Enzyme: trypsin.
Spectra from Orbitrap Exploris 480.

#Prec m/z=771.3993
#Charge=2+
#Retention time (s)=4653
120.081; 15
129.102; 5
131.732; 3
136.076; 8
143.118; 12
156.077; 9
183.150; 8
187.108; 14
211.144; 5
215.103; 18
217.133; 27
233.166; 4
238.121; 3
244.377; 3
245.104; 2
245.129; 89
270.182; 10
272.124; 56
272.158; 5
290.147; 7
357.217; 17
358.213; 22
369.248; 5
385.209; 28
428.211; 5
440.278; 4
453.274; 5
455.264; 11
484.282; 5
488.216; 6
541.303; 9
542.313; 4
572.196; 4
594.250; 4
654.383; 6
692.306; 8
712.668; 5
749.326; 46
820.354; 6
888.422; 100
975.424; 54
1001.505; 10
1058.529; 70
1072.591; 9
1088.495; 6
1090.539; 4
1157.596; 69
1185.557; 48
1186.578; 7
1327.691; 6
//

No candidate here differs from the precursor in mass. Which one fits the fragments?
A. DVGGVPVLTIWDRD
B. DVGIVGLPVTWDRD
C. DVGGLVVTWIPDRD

Best fit: B

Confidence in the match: confident
Fragment annotation: 183.150 (int(LP-CO)); 187.108 (a2+); 211.144 (int(LP)); 215.103 (b2+); 270.182 (int(VGI)); 272.124 (b3+); 290.147 (y2+); 357.217 (a4+); 369.248 (int(VGIV)); 385.209 (b4+); 484.282 (b5+); 541.303 (b6+); 654.383 (b7+); 692.306 (y5+); 888.422 (y7+); 1001.505 (y8+); 1058.529 (y9+); 1157.596 (y10+); 1327.691 (y12+)